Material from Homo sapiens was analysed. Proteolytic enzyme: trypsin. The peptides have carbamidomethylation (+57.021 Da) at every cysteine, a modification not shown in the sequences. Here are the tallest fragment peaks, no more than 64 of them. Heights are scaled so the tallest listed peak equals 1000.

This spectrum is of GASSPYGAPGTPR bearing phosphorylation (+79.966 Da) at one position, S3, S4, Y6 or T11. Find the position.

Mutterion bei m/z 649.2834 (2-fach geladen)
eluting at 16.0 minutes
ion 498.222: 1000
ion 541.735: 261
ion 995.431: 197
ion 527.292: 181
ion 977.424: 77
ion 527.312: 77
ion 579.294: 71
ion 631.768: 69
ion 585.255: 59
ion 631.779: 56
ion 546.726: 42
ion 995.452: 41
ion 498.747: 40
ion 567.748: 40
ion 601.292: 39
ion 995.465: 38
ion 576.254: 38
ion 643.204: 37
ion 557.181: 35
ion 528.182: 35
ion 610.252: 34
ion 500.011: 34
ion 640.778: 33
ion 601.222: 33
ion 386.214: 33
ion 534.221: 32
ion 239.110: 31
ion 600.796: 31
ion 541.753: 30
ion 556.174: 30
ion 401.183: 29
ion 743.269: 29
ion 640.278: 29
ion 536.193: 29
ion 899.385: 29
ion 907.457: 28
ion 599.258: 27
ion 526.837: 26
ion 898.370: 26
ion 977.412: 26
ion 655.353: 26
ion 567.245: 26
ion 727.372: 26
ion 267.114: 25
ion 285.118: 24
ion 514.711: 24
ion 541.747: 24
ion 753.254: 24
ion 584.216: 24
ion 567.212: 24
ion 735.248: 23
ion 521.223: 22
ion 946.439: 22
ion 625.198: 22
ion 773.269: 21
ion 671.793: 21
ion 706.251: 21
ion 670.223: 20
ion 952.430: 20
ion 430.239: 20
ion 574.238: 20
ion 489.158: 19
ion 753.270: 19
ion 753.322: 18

Agreement with y9++ at 498.222, y8 at 898.370 and y9 at 995.431 is found for Y6 but not for S4. Ion(s) y9++ at 498.222, y10++ at 541.735 and y9 at 995.431: match for Y6, no match for S3. The assignment to Y6 agrees with y5 at 527.292, b6 at 643.204 and y7 at 655.353, while the assignment to T11 does not. The site of modification is Y6; the peptide is GASSPY(+79.97)GAPGTPR.

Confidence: near certain, 99%
Peaks accounted for:
285.118 → b4-H2O
430.239 → y4
498.222 → y9++
527.292 → y5
541.735 → y10++
576.254 → y11-H2O++
585.255 → y11++
625.198 → b6-H2O
640.278 → parent-H2O++
640.778 → parent-NH3++
643.204 → b6
655.353 → y7
753.254 → b8-H2O
898.370 → y8
977.424 → y9-H2O
995.431 → y9